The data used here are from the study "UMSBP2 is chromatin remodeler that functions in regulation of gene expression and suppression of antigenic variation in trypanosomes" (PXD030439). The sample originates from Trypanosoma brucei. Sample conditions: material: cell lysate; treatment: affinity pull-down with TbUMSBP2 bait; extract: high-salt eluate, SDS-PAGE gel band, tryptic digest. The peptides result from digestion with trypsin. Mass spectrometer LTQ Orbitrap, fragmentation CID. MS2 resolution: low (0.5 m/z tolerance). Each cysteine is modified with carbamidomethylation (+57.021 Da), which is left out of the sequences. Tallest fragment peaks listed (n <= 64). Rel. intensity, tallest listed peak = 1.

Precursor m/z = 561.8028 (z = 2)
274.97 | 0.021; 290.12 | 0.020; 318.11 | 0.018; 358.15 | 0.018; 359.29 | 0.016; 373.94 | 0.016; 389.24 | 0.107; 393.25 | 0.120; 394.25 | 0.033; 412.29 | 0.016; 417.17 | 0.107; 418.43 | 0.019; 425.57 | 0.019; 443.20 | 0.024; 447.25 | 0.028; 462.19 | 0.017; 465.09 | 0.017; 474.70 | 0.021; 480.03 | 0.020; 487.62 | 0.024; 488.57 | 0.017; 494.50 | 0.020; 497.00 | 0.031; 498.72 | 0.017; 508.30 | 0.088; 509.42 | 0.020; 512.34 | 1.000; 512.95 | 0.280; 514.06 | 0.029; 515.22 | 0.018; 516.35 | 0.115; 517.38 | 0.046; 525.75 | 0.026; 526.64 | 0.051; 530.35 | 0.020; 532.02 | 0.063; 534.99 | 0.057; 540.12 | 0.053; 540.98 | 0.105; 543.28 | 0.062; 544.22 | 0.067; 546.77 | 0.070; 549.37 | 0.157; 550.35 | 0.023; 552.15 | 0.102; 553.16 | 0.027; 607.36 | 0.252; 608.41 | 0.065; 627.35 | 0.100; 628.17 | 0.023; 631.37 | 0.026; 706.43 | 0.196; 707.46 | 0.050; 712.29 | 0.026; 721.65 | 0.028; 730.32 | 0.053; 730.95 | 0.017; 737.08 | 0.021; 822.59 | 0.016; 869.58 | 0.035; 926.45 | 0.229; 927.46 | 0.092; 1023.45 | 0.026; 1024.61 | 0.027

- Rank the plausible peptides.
    VPGYVVDFAR - 0.99

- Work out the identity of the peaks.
  a4: 389.24
y3: 393.25
y3+i: 394.25
b4: 417.17
y4: 508.30
y4+i: 509.42
y9(2+): 512.34
b5: 516.35
b5+i: 517.38
y5: 607.36
y5+i: 608.41
y6: 706.43
y6+i: 707.46
b7: 730.32
y7: 869.58
y8: 926.45
y8+i: 927.46

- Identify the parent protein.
  Adenylosuccinate synthetase (Tb11.02.1120, Q386E7), residues 258 to 267.